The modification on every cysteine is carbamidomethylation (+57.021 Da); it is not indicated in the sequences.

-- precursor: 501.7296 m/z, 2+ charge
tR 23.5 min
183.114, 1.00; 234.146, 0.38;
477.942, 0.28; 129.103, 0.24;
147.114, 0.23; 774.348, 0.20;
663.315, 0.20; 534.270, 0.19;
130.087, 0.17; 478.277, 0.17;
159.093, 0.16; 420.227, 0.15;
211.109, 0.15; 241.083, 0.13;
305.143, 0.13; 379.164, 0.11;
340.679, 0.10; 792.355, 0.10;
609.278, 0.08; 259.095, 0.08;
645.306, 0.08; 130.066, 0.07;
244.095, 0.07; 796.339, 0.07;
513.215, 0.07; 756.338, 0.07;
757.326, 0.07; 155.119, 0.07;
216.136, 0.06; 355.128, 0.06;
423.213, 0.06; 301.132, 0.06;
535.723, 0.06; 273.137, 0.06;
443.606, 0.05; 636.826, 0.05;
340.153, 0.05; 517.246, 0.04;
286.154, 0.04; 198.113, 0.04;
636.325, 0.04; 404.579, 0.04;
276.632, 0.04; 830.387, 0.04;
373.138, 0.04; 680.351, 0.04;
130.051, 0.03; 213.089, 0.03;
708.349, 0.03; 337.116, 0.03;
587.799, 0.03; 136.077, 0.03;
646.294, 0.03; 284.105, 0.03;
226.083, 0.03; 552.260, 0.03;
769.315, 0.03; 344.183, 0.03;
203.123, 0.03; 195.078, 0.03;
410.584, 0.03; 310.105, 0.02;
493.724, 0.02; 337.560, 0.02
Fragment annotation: 129.103 y1-H2O | 130.087 y1-NH3 | 147.114 y1 | 159.093 imm W | 183.114 a2 | 211.109 b2 | 216.136 y2-H2O | 226.083 internal-EN-H2O | 234.146 y2 | 241.083 internal-EE-H2O | 244.095 internal-EN | 259.095 internal-EE | 273.137 internal-NW-CO | 301.132 internal-NW | 340.153 b3 | 355.128 internal-EEN-H2O | 373.138 internal-EEN | 420.227 y3 | 517.246 y4-NH3 | 534.270 y4 | 645.306 y5-H2O | 646.294 y5-NH3 | 663.315 y5 | 769.315 b6 | 774.348 y6-H2O | 792.355 y6
Potential peptides:
- [-18.0106]-EVEENWSK: 75%
Observed mass: 1001.445 Da

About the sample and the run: Digestion of the proteins employed trypsin. Setup: Orbitrap Exploris 480, HCD.